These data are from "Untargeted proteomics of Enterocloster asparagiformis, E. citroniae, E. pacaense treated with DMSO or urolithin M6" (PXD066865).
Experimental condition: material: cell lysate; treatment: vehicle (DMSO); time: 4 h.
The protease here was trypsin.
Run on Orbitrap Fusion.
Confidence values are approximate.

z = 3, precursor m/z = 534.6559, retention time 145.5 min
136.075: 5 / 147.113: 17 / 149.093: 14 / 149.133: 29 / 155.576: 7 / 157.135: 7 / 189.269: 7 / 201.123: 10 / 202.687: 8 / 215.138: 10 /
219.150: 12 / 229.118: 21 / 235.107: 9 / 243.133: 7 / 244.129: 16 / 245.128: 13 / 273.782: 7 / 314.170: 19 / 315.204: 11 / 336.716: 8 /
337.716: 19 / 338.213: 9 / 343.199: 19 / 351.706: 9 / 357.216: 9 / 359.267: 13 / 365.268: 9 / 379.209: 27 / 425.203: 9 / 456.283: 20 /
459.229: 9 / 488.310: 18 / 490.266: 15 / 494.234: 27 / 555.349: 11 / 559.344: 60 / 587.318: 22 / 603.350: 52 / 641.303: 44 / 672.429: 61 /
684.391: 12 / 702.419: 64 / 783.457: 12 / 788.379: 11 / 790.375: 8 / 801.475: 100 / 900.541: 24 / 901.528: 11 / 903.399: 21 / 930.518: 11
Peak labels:
- 147.113: y1
- 201.123: DI-CO internal
- 215.138: EI-CO internal
- 219.150: a2
- 229.118: DI internal
- 243.133: EI internal
- 244.129: KD internal
- 314.170: EIA internal
- 336.716: y6++
- 343.199: b6-NH3++
- 357.216: KDI internal
- 359.267: y3
- 456.283: VKDI internal
- 488.310: y4
- 490.266: b4
- 559.344: y5
- 603.350: b5
- 672.429: y6
- 702.419: b6
- 783.457: y7-H2O
- 801.475: b7
- 900.541: y8
- 930.518: b8
Rank 1: FVKDIVVEIAELVK
Estimated probability: 0.99
PTMs: none | Chemical formula: C76H128N16O21 | Precursor mass error: +1.2 ppm | Explained intensity: 62% | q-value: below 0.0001 | Source protein: Pyruvate, phosphate dikinase (ppdK, A0ABV1DDD0) | Location: 411-424 | Taxon: Enterocloster hominis | Precursor neutral mass: 1600.946 Da | Order not shown by the fragments: F1-D4, L12-V13